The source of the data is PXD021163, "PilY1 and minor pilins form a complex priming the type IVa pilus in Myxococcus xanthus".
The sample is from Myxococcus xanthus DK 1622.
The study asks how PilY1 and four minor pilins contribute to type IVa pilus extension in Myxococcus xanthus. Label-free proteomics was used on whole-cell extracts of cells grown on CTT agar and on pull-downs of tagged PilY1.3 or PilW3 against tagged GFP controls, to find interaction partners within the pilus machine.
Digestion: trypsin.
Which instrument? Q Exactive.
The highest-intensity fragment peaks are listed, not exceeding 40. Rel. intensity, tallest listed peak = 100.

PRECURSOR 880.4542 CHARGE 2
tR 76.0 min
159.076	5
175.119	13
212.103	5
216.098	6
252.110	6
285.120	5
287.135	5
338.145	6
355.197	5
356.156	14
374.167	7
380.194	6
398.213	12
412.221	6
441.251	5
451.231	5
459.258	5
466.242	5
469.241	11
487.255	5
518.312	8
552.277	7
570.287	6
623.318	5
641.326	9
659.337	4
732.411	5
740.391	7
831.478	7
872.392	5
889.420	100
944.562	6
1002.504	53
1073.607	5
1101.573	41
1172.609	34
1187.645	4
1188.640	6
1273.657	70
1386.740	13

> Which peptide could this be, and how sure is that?
ASAGSITAVIPYYGYAR
Reliability: very strong, 99%

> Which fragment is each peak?
159.076 -> b2, 175.119 -> y1, 212.103 -> b3-H2O, 216.098 -> internal-SAG, 287.135 -> b4, 356.156 -> b5-H2O, 374.167 -> b5, 459.258 -> a6, 466.242 -> y4, 469.241 -> b6-H2O, 487.255 -> b6, 570.287 -> b7-H2O, 641.326 -> b8-H2O, 659.337 -> b8, 740.391 -> b9-H2O, 872.392 -> y7-NH3, 889.420 -> y7, 1002.504 -> y8, 1101.573 -> y9, 1172.609 -> y10, 1273.657 -> y11, 1386.740 -> y12